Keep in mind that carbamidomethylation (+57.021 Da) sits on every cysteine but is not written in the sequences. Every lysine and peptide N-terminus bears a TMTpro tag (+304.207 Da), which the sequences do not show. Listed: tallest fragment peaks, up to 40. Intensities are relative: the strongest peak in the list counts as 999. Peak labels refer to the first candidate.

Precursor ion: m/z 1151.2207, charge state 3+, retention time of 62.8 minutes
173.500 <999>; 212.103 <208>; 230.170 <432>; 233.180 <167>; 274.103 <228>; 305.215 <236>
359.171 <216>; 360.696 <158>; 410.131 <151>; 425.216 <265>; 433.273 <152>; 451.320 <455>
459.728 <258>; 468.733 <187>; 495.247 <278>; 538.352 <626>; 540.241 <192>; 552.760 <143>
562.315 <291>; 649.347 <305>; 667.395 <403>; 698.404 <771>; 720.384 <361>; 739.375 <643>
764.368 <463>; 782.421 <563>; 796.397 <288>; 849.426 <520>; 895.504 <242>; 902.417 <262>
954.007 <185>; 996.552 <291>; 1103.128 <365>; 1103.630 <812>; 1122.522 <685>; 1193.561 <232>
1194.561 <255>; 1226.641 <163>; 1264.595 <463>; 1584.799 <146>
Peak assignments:
451.320	y1
538.352	y2
667.395	y3
782.421	y4
895.504	y5
996.552	y6
1226.641	y8
1584.799	y11
433.273	b2
562.315	b3
649.347	b4
720.384	b5
849.426	b6
1122.522	b9
1193.561	b10
1264.595	b11
212.103	PN internal
274.103	SAD internal
359.171	PNF internal
305.215	tag ion
1194.561	b10 M+1
Best hit: GAESAESADAAIM[Oxidation]NNDPNFTETIDESK
Confidence: fairly high
Alternative assignments: nothing close
Modifications: oxidation on M13; Theoretical neutral mass: 3450.6230 Da; Precursor error: +5.0 ppm; Intensity explained: 50%; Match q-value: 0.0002; From protein: Contactin associated protein 2 (Cntnap2, A0A8I6GH02); Position in protein: 1301-1327; Neutral mass: 3450.640 Da; Order not shown by the fragments: G1-A2, S7-D9, I12-D16, P17-F19, T20-E21

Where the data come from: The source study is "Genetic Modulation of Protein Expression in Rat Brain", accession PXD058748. Biological source: Rattus norvegicus. Sample details: material: whole brain. The peptides come from proteins digested with trypsin. Instrument and fragmentation method: Orbitrap Fusion, HCD.